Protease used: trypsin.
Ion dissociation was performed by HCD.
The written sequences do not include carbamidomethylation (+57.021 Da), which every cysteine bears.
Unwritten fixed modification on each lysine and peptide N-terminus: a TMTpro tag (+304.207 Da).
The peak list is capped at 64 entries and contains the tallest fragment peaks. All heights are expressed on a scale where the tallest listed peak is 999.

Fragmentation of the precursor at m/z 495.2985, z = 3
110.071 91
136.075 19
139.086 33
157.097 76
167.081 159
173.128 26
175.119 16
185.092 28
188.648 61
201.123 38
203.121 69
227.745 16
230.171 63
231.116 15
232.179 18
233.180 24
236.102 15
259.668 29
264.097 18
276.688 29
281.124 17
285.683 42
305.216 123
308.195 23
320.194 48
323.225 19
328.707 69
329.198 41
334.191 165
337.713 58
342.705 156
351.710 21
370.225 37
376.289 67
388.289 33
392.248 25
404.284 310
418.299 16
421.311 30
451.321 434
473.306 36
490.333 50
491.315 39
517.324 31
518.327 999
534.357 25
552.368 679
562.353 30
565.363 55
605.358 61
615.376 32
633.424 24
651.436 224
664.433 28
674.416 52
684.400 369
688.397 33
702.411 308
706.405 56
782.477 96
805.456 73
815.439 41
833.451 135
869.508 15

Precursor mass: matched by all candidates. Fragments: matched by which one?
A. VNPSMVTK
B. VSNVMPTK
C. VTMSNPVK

A, namely VNPSMVTK.

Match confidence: high, 99%
Ion assignments: 451.321: y(1) +K, 552.368: y(2) +T, 276.688: y(2)^2, 651.436: y(3) +V, 782.477: y(4) +M, 869.508: y(5) +S, 404.284: b(1) +V, 518.327: b(2) +N, 615.376: b(3) +P, 702.411: b(4) +S, 833.451: b(5) +M, 534.357: y(2)-H2O, 633.424: y(3)-H2O, 684.400: b(4)-H2O, 815.439: b(5)-H2O, 376.289: a(1), 490.333: a(2), 674.416: a(4), 805.456: a(5), 157.097: int PS-CO, 167.081: int PS-H2O, 173.128: int VT-CO, 185.092: int PS, 201.123: int VT, 203.121: int MV-CO, 231.116: int MV, 305.216: tag ion